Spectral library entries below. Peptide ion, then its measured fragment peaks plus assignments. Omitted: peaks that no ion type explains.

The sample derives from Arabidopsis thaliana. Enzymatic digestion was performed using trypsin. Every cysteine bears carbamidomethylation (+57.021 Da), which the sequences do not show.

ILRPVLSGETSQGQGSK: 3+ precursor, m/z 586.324
```
  145.060 = 8% SG internal
  147.112 = 16% y1
  159.076 = 8% GE-CO internal
  161.091 = 6% TS-CO internal
  169.133 = 6% PV-CO internal
  171.076 = 8% TS-H2O internal
  187.070 = 16% GE internal
  189.086 = 6% TS internal
  197.128 = 8% PV internal
  198.087 = 10% SQ-H2O internal
  199.180 = 16% a2
  201.122 = 7% LS internal
  216.098 = 10% SQ internal
  234.145 = 10% y2
  274.104 = 13% SGE internal
  291.166 = 34% y3
  293.649 = 6% y6-H2O++
  294.145 = 6% y6-NH3++
  346.172 = 7% y7++
  346.744 = 13% b6++
  381.254 = 13% b7-H2O++
  383.277 = 25% b3
  390.256 = 16% b7++
  396.695 = 18% y8++
  409.766 = 13% b8-H2O++
  476.245 = 90% y5
  480.723 = 9% y10-H2O++
  483.292 = 8% b9++
  524.811 = 19% b10-H2O++
  533.815 = 8% b10++
  551.403 = 14% a5
  568.322 = 19% b11-H2O++
  579.396 = 83% b5
  580.315 = 24% parent-H2O+++
  604.304 = 42% y6
  664.485 = 31% a6
  691.335 = 100% y7
  692.480 = 92% b6
  751.522 = 9% a7
  765.889 = 7% y15++
  766.392 = 10% y15++ isotope
  774.372 = 9% y8-H2O
  775.357 = 13% y8-NH3
  779.513 = 48% b7
  792.383 = 94% y8
  813.435 = 8% y16-H2O++
  822.433 = 14% y16++
  836.532 = 70% b8
  903.411 = 6% y9-H2O
  921.422 = 14% y9
  937.579 = 18% a9
  960.431 = 13% y10-H2O
  965.573 = 88% b9
  978.449 = 22% y10
  1047.467 = 13% y11-H2O
  1065.479 = 20% y11
  1066.623 = 14% b10
  1135.642 = 7% b11-H2O
  1153.663 = 6% b11
```
Chance of being right: 99%

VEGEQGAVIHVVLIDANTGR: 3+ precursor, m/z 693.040
```
  159.077 = 8% TG internal
  171.113 = 8% AV internal
  175.120 = 30% y1
  187.071 = 14% EG internal
  201.124 = 100% a2
  216.099 = 13% NT internal
  228.135 = 16% GAV internal
  229.119 = 69% b2
  251.150 = 11% IH internal
  258.146 = 18% a3
  286.138 = 15% b3
  356.195 = 10% QGAV internal
  415.184 = 12% b4
  518.271 = 42% y5
  633.296 = 43% y6
  746.384 = 43% y7
  767.944 = 34% y15++
  823.453 = 33% y16-NH3++
  831.963 = 17% y16++
  859.465 = 46% y8
  916.497 = 14% y18-NH3++
  925.005 = 83% y18++
  958.535 = 82% y9
  989.520 = 25% y19++
  1057.597 = 61% y10
  1194.661 = 51% y11
  1307.745 = 33% y12
```
Chance of being right: 99%